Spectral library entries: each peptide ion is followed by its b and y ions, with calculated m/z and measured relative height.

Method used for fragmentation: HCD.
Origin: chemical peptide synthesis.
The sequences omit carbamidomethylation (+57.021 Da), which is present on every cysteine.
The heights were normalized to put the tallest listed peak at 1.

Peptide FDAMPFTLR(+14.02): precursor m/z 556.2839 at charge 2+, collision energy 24
189.135(0.010) (y1+)
263.103(0.190) (b2+)
324.197(0.100) (y5++)
334.140(0.570) (b3+)
389.718(0.030) (y6++)
403.266(0.010) (y3+)
465.180(0.060) (b4+)
550.335(0.030) (y4+)
647.388(1.000) (y5+)
778.428(0.100) (y6+)
849.465(0.200) (y7+)
964.492(0.050) (y8+)

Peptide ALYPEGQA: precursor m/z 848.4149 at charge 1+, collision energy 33
185.128(0.080) (b2+)
218.114(0.060) (y2+)
275.135(0.130) (y3+)
348.192(0.040) (b3+)
404.178(0.050) (y4+)
445.245(0.020) (b4+)
501.230(1.000) (y5+)
664.294(0.220) (y6+)

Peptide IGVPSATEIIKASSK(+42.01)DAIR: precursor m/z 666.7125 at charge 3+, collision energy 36
171.113(0.380) (b2+)
175.119(0.180) (y1+)
270.181(0.080) (b3+)
288.203(0.050) (y2+)
359.240(0.280) (y3+)
474.267(0.080) (y4+)
509.288(0.210) (y9++)
565.830(0.030) (y10++)
622.372(0.090) (y11++)
644.373(0.050) (y5+)
677.882(0.020) (b14++)
686.893(0.090) (y12++)
731.405(0.170) (y6+)
737.417(0.100) (y13++)
772.936(0.140) (y14++)
816.452(0.340) (y15++)
818.437(0.530) (y7+)
855.967(0.110) (b17++)
864.978(0.560) (y16++)
889.474(1.000) (y8+)
914.512(0.020) (y17++)
1017.569(0.860) (y9+)
1130.653(0.690) (y10+)
1243.737(0.250) (y11+)
1372.779(0.100) (y12+)
1473.827(0.070) (y13+)

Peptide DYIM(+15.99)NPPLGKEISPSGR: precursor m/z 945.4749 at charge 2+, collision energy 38
175.119(0.150) (y1+)
279.098(0.650) (b2+)
392.182(0.350) (b3+)
416.225(0.270) (y4+)
465.754(0.030) (y9++)
503.257(0.270) (y5+)
522.296(0.030) (y10++)
539.217(0.090) (b4+)
570.822(0.240) (y11++)
616.341(0.250) (y6+)
619.349(1.000) (y12++)
745.384(0.310) (y7+)
873.479(0.090) (y8+)
930.500(0.380) (y9+)
1043.584(0.170) (y10+)
1140.637(0.620) (y11+)
1237.690(0.880) (y12+)
1351.733(0.220) (y13+)